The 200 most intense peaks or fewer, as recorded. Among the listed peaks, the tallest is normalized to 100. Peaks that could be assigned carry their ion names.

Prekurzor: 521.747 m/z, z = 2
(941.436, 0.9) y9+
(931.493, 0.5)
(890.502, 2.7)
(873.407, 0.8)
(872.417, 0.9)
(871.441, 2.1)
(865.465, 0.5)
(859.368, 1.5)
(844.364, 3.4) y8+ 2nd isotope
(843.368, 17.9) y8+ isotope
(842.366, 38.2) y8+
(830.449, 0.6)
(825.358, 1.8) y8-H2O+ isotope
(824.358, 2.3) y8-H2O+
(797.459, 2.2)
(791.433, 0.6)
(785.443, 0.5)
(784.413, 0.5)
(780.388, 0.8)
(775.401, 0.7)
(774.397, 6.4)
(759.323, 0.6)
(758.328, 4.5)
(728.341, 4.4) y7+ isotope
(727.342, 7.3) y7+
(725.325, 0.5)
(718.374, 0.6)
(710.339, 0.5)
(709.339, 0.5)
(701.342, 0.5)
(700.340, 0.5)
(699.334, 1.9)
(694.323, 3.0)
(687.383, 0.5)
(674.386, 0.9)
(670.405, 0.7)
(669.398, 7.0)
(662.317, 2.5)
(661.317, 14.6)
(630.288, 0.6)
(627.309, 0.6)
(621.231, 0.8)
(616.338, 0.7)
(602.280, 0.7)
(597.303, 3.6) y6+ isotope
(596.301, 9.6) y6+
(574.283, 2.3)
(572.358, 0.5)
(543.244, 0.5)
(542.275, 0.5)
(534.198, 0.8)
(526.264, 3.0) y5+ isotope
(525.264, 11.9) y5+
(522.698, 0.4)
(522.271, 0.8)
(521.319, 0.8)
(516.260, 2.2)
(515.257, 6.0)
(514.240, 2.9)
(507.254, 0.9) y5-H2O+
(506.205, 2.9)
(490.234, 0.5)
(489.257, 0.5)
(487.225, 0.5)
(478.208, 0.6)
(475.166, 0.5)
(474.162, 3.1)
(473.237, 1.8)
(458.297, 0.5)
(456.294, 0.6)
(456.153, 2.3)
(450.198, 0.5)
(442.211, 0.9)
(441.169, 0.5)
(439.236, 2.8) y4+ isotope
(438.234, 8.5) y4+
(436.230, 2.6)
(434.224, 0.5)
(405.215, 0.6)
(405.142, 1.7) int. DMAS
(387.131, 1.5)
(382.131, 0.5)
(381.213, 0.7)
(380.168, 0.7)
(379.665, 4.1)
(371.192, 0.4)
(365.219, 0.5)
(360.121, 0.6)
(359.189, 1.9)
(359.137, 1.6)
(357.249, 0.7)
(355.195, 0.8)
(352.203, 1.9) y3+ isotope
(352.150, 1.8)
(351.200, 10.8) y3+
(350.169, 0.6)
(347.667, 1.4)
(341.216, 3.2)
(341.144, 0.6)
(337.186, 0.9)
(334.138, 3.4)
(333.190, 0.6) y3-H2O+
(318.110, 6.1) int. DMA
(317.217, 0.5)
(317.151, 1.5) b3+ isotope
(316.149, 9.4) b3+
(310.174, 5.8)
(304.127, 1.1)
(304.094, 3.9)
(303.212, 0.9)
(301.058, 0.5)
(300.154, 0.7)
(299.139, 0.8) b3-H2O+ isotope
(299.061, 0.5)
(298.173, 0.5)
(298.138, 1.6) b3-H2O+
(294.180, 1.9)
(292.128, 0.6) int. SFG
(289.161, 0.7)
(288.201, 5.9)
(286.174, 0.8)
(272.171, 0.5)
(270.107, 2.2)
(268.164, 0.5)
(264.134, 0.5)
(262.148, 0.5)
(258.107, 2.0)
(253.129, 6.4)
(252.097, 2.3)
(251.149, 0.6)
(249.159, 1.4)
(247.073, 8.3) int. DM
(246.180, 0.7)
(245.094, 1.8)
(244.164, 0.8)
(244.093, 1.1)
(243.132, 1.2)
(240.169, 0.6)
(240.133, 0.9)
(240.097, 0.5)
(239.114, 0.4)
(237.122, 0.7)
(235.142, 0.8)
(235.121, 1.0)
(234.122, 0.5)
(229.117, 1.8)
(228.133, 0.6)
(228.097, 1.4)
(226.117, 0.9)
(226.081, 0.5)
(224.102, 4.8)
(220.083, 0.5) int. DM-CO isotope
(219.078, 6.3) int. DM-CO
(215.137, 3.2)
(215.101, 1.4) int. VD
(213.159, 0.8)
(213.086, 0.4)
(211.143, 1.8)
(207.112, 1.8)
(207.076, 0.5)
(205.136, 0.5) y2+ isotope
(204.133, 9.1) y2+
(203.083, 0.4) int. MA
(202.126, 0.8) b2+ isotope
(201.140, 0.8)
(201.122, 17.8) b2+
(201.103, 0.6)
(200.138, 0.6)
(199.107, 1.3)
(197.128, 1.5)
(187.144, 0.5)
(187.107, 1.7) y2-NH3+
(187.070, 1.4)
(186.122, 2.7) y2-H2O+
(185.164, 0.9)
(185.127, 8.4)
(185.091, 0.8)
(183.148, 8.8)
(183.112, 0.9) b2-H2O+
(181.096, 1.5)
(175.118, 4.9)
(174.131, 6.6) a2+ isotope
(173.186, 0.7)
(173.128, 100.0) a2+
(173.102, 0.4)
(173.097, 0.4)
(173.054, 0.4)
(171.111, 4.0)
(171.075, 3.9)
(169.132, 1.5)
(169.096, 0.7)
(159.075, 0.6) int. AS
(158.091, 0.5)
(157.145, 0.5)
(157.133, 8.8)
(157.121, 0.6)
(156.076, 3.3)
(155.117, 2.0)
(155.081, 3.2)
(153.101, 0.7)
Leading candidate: TVDMASSFGK
Assignment confidence: confident, 99%
Alternative assignments: n/a
Modifications: none
Formula: C44H71N11O16S
Bonds covered: 8 of 9
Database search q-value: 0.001
Residues whose order the peaks leave open: G9-K10

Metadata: Proteins were subjected to digestion with trypsin. Instrument = Q Exactive; fragmentation = HCD.